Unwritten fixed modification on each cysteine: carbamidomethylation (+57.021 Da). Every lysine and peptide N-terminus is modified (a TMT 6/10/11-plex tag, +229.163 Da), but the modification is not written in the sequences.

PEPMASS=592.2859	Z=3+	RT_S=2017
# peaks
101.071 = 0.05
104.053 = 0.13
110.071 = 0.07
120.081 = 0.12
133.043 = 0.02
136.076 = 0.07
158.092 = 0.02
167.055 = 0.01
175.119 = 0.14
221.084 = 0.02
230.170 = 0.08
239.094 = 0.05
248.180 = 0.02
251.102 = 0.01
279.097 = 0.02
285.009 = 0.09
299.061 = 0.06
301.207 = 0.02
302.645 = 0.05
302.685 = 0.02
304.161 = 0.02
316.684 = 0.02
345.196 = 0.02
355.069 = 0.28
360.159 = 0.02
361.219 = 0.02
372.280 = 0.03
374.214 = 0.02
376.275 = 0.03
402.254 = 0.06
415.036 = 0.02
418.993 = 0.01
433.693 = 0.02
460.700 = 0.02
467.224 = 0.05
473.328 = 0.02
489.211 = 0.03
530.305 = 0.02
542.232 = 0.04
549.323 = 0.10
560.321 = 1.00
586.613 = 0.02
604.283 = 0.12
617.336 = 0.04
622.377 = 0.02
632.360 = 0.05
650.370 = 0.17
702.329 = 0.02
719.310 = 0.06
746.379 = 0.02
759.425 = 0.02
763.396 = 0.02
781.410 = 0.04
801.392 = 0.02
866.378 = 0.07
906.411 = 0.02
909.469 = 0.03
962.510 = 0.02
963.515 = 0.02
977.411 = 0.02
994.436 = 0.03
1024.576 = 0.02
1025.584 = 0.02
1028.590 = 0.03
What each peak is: 175.119 -> y1, 304.161 -> y2, 467.224 -> y3, 604.283 -> y4, 302.645 -> y4^2, 719.310 -> y5, 360.159 -> y5^2, 866.378 -> y6, 433.693 -> y6^2, 994.436 -> y7, 301.207 -> b1, 402.254 -> b2, 549.323 -> b3, 650.370 -> b4, 781.410 -> b5, 909.469 -> b6, 158.092 -> y1-17, 977.411 -> y7-17, 489.211 -> y7-17^2, 632.360 -> b4-18, 763.396 -> b5-18, 622.377 -> a4, 586.613 -> precursor-17^3, 101.071 -> imm. Q, 104.053 -> imm. M, 110.071 -> imm. H, 120.081 -> imm. F, 136.076 -> imm. Y, 230.170 -> intact tag
Peptide matches:
* ATFTMQFDHYER: high
Monoisotopic mass: 1773.8347 Da | Precursor error: +0.6 ppm | Cleavages seen: 11 of 11 | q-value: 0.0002 | Protein match: Elongation factor G (fusA, A0A6P1ZH09) | Location: 667-678 | Precursor neutral mass: 1773.836 Da

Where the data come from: Source species: Oceanidesulfovibrio marinus. The protein sample was treated with trypsin for digestion. Instrument: Q Exactive Plus (fragmentation by HCD).